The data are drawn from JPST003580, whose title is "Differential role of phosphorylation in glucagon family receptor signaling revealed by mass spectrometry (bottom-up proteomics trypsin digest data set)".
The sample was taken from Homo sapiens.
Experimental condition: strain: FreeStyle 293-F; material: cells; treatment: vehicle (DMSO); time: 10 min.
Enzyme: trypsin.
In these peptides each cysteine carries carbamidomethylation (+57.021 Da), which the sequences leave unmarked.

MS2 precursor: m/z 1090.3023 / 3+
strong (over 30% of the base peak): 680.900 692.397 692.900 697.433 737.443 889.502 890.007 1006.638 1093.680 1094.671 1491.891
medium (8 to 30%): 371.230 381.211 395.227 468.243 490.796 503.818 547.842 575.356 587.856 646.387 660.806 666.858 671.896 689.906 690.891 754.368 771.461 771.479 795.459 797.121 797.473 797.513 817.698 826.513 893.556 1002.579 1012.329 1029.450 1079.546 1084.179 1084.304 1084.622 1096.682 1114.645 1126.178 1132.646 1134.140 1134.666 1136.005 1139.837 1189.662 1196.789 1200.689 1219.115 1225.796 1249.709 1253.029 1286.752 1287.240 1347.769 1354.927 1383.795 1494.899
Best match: unknown